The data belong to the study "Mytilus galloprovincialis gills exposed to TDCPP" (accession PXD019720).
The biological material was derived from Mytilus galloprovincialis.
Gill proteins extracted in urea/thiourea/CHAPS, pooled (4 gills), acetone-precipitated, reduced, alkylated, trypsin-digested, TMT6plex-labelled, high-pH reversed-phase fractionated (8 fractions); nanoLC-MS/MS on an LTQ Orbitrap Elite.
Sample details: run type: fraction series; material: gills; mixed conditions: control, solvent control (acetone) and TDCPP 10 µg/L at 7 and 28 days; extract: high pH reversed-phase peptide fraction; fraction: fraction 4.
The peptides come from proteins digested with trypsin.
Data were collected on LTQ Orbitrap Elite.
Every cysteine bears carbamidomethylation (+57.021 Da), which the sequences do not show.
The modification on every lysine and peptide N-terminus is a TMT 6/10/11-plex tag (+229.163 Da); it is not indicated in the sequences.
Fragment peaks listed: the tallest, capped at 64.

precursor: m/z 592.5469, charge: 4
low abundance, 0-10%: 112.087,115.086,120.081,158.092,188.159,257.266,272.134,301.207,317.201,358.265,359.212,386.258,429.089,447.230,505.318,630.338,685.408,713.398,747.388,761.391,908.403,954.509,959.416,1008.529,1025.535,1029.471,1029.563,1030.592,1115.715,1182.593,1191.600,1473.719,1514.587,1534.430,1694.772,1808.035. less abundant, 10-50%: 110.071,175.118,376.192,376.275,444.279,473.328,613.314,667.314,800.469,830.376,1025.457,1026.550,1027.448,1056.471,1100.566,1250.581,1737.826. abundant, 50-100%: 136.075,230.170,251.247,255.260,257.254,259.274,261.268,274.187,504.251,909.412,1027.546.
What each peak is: 175.12 is y1 +R, 376.19 is y4 +SGG, 447.23 is y5 +A, 504.25 is y6 +G, 667.31 is y7 +Y, 830.38 is y8 +Y, 959.42 is y9 +E, 1056.47 is y10 +P, 1250.58 is y12 +PP, 1737.83 is y16, 359.21 is b1 +E, 630.34 is b3 +RD, 158.09 is y1-NH3, 272.13 is y3-NH3, 613.31 is b3-NH3, 1100.57 is b7-NH3, 112.09 is imm(R-NH3), 136.08 is imm(Y), 230.17 is tag ion
Matches:
#1 ERDPYARPPPEYYGASGGR (confidence 99%)
PTMs: only the fixed ones | Calculated mass: 2366.1606 Da | Precursor mass error: -0.9 ppm | Explained intensity: 30% | Bond coverage: 11 of 18 | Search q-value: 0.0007 | Protein: RNA-binding protein 4 (MGAL_10B054948, A0A8B6F942) | Protein's organism: Mytilus galloprovincialis | Residues the ladder does not order: R2-D3, P4-R7, S16-G18